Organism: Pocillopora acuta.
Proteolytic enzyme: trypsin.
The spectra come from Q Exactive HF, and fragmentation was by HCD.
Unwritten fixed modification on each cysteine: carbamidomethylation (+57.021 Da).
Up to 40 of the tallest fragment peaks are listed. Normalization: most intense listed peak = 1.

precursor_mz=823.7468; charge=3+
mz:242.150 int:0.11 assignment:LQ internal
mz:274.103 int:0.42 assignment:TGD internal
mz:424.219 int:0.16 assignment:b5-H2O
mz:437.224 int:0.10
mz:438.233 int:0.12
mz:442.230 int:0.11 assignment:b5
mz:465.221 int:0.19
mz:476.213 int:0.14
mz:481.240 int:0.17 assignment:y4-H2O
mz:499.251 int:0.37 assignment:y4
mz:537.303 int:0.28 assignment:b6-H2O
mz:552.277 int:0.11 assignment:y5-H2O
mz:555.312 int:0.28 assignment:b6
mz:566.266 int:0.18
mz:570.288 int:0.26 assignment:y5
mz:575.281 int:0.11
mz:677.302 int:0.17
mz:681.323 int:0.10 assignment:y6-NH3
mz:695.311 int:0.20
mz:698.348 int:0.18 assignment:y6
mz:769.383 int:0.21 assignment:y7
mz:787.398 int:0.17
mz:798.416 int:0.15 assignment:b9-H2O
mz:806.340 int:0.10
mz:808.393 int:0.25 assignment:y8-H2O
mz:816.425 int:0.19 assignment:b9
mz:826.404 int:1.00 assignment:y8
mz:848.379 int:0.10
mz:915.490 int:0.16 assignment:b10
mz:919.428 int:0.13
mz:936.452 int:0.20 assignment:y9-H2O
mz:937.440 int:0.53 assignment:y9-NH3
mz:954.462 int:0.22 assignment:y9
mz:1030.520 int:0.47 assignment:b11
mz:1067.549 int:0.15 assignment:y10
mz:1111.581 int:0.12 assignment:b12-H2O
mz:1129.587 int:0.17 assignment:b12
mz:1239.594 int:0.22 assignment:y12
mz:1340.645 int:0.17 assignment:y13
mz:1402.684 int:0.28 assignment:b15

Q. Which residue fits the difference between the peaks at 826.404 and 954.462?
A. Here the gap is 128.058, a match for glutamine (Q) with its residue mass of 128.059.

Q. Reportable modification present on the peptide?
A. No modification to report.

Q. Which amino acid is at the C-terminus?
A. Leucine or isoleucine, i.e. L/I.

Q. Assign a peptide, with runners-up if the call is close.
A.
  VGSPTIGGFVDVTGDLQGAQAHTEL | almost certain

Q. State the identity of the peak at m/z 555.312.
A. For m/z 555.312, the assignment is b6: the first 6 residues (VGSPTI), charge 1+.

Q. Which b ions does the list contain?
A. b5, b6, b9, b10, b11, b12 and b15.

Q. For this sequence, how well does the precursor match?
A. That is an error of +0.1 ppm, since the calculated m/z is 823.7467.

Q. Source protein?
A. Choloylglycine hydrolase/NAAA C-terminal domain-containing protein (PMEA_00025239, A0AAU9XLN9, Pocillopora meandrina), residues 346 to 370 (other genes whose proteins hold it: 1).